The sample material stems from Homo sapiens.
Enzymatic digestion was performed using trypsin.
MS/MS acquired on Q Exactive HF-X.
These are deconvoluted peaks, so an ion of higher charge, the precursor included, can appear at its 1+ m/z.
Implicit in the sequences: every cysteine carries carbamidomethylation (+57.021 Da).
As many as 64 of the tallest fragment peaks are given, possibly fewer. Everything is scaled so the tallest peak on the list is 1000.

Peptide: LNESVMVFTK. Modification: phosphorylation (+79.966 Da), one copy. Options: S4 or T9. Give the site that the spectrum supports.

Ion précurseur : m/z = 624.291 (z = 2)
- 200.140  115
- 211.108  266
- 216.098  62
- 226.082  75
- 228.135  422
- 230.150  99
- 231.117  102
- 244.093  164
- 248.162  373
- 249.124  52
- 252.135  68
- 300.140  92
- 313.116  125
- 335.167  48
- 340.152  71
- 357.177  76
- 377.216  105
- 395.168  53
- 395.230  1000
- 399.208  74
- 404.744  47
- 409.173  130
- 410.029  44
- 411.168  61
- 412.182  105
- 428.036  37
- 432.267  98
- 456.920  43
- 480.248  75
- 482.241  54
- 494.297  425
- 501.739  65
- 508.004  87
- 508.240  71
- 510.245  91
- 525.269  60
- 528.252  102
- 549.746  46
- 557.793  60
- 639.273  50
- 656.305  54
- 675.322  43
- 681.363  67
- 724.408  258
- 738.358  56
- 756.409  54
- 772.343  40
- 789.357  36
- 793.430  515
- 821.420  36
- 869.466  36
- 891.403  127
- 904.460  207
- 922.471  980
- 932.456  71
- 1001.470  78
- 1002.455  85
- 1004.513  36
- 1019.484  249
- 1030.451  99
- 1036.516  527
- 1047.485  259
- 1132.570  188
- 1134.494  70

S4, not T9, is consistent with y2 at 248.162, y3 at 395.230 and y4 at 494.297. The position is S4, as in LNES[Phospho]VMVFTK.

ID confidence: 99%
Explained peaks:
  200.140 a2
  211.108 b2-NH3
  216.098 internal-NE-CO
  226.082 internal-NE-H2O
  228.135 b2
  230.150 y2-H2O
  231.117 internal-VM
  244.093 internal-NE
  248.162 y2
  249.124 internal-FT
  340.152 b3-NH3
  357.177 b3
  377.216 y3-H2O
  395.230 y3
  494.297 y4
  525.269 b5-H3PO4
  656.305 b6-H3PO4
  724.408 y6
  793.430 y7-H3PO4
  891.403 y7
  922.471 y8-H3PO4
  1036.516 y9-H3PO4
  1134.494 y9